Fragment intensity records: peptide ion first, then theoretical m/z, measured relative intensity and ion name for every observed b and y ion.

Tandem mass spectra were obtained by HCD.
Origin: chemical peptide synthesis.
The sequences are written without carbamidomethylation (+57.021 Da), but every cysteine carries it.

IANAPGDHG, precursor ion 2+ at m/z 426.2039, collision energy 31
185.128	240 <b2>
213.098	270 <y2>
299.171	160 <b3>
328.125	100 <y3>
385.147	130 <y4>
482.199	999 <y5>
553.237	190 <y6>
667.279	210 <y7>
738.317	250 <y8>

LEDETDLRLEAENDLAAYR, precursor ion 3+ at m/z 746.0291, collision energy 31
175.119	50 <y1>
243.134	300 <b2>
358.161	70 <b3>
409.219	30 <y3>
480.257	100 <y4>
593.341	100 <y5>
707.838	20 <b12²⁺>
708.367	20 <y6>
710.863	20 <y12²⁺>
767.405	310 <y13²⁺>
822.410	60 <y7>
824.918	100 <y14²⁺>
875.442	240 <y15²⁺>
939.963	170 <y16²⁺>
951.453	20 <y8>
972.463	60 <b8>
997.477	999 <y17²⁺>
1022.490	70 <y9>
1061.998	310 <y18²⁺>

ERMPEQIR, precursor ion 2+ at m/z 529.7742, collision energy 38
175.119	460 <y1>
286.151	230 <b2>
288.203	50 <y2>
321.682	160 <y5²⁺>
386.176	20 <b6²⁺>
416.262	190 <y3>
417.191	130 <b3>
465.253	460 <y7²⁺>
514.244	30 <b4>
545.304	110 <y4>
642.357	999 <y5>
643.287	250 <b5>
771.345	360 <b6>
773.397	539 <y6>
884.429	70 <b7>

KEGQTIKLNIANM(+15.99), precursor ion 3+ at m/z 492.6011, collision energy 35
166.053	999 <y1>
258.145	80 <b2>
280.096	509 <y2>
315.166	20 <b3>
329.182	10 <b6²⁺>
351.133	60 <y3>
443.225	90 <b4>
449.771	80 <b8²⁺>
506.793	500 <b9²⁺>
544.273	140 <b5>
563.335	410 <b10²⁺>
598.854	190 <b11²⁺>
655.875	80 <b12²⁺>
657.357	490 <b6>
785.452	110 <b7>
898.536	50 <b8>
1012.579	40 <b9>

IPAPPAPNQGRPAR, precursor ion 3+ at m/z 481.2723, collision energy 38
175.119	60 <y1>
211.144	80 <b2>
282.181	20 <b3>
343.209	50 <y3>
448.246	340 <y8²⁺>
483.765	170 <y9²⁺>
532.291	999 <y10²⁺>
580.818	440 <y11²⁺>
616.336	160 <y12²⁺>
664.863	40 <y13²⁺>
895.486	40 <y8>
966.523	20 <y9>
1063.576	50 <y10>